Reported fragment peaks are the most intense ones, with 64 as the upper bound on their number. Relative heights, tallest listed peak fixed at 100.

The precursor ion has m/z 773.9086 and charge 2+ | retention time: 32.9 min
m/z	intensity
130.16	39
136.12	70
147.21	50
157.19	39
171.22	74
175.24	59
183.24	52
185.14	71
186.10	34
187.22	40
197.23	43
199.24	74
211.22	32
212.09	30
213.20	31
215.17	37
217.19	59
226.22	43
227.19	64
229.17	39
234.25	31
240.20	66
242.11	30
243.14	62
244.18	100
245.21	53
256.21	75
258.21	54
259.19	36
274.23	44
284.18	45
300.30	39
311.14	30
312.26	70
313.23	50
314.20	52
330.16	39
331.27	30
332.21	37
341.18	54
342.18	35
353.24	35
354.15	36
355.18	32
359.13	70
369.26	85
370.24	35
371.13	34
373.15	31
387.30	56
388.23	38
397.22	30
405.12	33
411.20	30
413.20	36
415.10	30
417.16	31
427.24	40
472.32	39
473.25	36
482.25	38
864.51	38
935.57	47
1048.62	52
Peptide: LGSEILATEQNFPK, very likely
Chemical formula: C69H111N17O23
Theoretical neutral mass: 1545.8039 Da
Matched intensity: 19%
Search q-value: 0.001
Protein: NADH-ubiquinone oxidoreductase 75 kDa subunit, mitochondrial (Ndufs1, A0A7M6W5S3)
Precursor neutral mass: 1545.803 Da
Order not fixed by the main ion series: L1-G2, I5-F12
Peak labels:
- y2, 244.18
- b4-H2O, 369.26
- b2, 171.22
- b3-H2O, 240.20
- b4, 387.30
- b3, 258.21
- y1, 147.21
- y2-H2O, 226.22
- b5-NH3++ or b5-H2O++, 242.11

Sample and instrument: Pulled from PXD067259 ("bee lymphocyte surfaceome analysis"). This sample is of Apis mellifera origin. Experimental condition: material: hemocytes; extract: cell-surface tryptic shaving peptides. The protein sample was treated with trypsin for digestion. Recorded with HCD fragmentation (instrument: Orbitrap Exploris 240). Low-resolution MS/MS; allow 0.5 m/z on fragment masses.